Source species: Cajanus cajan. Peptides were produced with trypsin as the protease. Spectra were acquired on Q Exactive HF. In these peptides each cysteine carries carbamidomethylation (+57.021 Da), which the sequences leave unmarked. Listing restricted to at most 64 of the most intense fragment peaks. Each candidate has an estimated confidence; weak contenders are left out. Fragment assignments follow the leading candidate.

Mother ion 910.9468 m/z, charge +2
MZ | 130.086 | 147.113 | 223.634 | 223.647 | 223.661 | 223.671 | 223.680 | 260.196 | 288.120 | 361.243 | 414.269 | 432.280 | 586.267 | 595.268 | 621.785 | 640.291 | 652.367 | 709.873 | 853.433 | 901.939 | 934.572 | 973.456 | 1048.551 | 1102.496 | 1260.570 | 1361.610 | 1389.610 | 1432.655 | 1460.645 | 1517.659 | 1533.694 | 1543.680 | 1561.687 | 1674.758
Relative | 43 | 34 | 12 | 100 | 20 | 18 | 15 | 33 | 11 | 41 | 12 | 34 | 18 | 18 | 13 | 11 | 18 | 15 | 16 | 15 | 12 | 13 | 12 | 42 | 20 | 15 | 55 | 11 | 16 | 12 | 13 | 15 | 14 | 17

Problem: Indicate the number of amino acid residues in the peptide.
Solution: A total of 17 residues.

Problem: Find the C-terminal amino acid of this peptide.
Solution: Lysine, K.

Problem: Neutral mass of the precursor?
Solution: 1819.879 Da, i.e. (m/z − 1.00728) × 2.

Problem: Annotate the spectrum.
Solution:
m/z 1389.610: b13
m/z 130.086: y1-NH3
m/z 1102.496: b10
m/z 361.243: y3
m/z 432.280: y4
m/z 147.113: y1
m/z 260.196: y2
m/z 1260.570: b12
m/z 595.268: b11++
m/z 652.367: y12++
m/z 586.267: b11-H2O++
m/z 853.433: y16++
m/z 1460.645: b14
m/z 1361.610: a13
m/z 901.939: precursor-H2O++
m/z 709.873: y13++
m/z 1543.680: b15-H2O
m/z 1561.687: b15
m/z 973.456: b9
m/z 621.785: b12-H2O++
m/z 1533.694: a15
m/z 414.269: y4-H2O
m/z 1048.551: y10
m/z 1432.655: a14
m/z 288.120: b3

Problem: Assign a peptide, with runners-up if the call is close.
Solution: DATDDRVTVESAEATLK
ID confidence: secure, 99%

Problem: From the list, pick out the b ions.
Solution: b3, b9, b10, b11, b12, b13, b14 and b15.

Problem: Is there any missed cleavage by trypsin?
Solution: No cut occurred after R6, so the count is 1.

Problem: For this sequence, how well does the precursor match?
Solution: Against the calculated m/z of 910.9473, the error is -0.5 ppm.